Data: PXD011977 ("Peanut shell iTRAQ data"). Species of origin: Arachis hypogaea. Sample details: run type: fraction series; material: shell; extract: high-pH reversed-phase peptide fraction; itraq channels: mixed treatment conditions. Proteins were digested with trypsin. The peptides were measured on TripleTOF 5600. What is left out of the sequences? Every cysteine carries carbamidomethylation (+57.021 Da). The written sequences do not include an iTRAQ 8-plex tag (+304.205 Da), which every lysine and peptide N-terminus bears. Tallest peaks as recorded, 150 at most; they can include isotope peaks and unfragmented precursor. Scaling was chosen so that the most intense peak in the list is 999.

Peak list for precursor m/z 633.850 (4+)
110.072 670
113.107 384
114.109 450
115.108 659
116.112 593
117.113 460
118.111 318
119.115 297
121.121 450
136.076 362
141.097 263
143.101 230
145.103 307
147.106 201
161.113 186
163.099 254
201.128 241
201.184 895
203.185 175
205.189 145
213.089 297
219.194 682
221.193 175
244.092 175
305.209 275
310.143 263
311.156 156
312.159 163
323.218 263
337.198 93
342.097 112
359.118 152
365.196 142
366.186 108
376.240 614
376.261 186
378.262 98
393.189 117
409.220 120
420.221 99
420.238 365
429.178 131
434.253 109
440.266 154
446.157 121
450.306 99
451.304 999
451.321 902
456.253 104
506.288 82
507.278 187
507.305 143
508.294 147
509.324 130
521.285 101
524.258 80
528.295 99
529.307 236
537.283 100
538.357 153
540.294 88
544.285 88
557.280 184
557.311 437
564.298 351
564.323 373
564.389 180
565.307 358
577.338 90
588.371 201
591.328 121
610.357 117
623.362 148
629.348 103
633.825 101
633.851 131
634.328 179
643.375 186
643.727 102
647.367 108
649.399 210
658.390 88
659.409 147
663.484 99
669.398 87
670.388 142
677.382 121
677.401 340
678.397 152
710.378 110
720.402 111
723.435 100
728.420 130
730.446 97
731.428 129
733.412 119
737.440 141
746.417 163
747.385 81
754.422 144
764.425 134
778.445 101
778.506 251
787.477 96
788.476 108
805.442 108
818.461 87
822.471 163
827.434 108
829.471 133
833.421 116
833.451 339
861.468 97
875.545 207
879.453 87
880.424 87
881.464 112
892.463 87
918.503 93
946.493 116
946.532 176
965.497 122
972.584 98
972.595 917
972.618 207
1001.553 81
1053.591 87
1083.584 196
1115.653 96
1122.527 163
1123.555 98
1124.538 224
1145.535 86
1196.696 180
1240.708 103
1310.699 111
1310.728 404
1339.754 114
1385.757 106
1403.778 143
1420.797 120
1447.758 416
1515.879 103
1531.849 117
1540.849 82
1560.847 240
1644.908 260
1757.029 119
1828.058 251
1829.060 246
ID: DHIYLHLNHLPPDVLK
ID confidence: firm, 99%
Modified residues: only the fixed ones; Share of listed intensity explained: 35%; Backbone bonds with an ion: 14 of 15; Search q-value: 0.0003
Identified fragments:
- 451.321: y1
- 663.484: y3
- 778.506: y4
- 875.545: y5
- 972.595: y6
- 420.238: b1
- 557.311: b2
- 670.388: b3
- 833.451: b4
- 946.532: b5
- 1083.584: b6
- 1196.696: b7
- 1310.728: b8
- 1447.758: b9
- 1560.847: b10
- 829.471: b11^2+
- 529.307: a2
- 310.143: PPD internal
- 312.159: PDV internal
- 365.196: HLN internal
- 110.072: imm. H
- 136.076: imm. Y
- 113.107: reporter
- 114.109: reporter
- 115.108: reporter
- 116.112: reporter
- 117.113: reporter
- 118.111: reporter
- 119.115: reporter
- 121.121: reporter